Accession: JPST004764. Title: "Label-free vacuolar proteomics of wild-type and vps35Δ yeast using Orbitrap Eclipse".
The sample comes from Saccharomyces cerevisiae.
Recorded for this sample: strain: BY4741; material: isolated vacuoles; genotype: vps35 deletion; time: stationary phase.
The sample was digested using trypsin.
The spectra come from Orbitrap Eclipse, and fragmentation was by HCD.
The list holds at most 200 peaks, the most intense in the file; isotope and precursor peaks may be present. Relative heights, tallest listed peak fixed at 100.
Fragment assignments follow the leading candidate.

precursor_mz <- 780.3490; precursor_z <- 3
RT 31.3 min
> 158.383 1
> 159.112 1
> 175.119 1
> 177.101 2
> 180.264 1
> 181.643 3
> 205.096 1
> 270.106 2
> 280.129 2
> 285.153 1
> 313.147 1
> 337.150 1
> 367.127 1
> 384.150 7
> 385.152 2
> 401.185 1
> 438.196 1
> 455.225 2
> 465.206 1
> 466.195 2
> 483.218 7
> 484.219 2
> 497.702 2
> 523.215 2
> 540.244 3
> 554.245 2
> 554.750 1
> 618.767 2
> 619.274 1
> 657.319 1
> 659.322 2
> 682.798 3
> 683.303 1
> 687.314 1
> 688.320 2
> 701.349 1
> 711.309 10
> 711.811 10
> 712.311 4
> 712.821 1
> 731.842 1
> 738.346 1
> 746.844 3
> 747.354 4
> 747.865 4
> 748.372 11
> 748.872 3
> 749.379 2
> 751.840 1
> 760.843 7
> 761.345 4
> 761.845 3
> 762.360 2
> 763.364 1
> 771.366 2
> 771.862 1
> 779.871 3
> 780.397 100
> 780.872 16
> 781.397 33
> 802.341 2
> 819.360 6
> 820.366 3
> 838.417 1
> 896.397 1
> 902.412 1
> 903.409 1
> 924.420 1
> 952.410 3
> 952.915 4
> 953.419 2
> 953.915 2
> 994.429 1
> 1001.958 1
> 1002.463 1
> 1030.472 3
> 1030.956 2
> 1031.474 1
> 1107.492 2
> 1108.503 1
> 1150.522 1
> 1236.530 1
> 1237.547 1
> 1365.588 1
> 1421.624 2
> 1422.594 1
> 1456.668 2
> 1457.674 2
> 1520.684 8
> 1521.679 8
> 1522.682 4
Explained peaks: y2 (280.129), y3 (337.150), y8 (819.360), b8^2 (497.702), b9 (1107.492), b9^2 (554.245), b10 (1236.530), b10^2 (618.767), b11^2 (682.798), b12 (1421.624), b12^2 (711.309), b13 (1520.684), b13^2 (760.843), b17^2 (952.410), b18^2 (1001.958), b19^2 (1030.472), y8-NH3 (802.341), y14-NH3 (1456.668), b13-H2O^2 (751.840), a2 (159.112), int PGD (270.106), int QGV (285.153), int PGDN (384.150), int PGDNV (483.218), int PGDNVG (540.244), int PGDN isotope (385.152), int PGDNV isotope (484.219), b9^2 isotope (554.750), b10^2 isotope (619.274), b11^2 isotope (683.303), b12^2 isotope (711.811), b12^2 2nd isotope (712.311), b13^2 isotope (761.345), b13^2 2nd isotope (761.845), y8 isotope (820.366), b17^2 isotope (952.915), b17^2 2nd isotope (953.419), b17^2 3rd isotope (953.915), b18^2 isotope (1002.463), b9 isotope (1108.503), y14-NH3 isotope (1457.674), b13 isotope (1521.679), b13 2nd isotope (1522.682)
Candidates, best first: {"SVEM[Oxidation]HHEQLEQGVPGDNVGFN": "90%"}
Mods: oxidation on M4
Molecular formula: C98H147N29O36S
Calculated mass: 2338.0284 Da
Mass error: -1.4 ppm
Matched intensity: 37%
Cleavages seen: 9 of 20
From protein: Elongation factor 1-alpha (TEF1, P02994)
Position in protein: 289-309
Measured neutral mass: 2338.025 Da
Stretches of unproven order: S1-Q8, P14-N17, F20-N21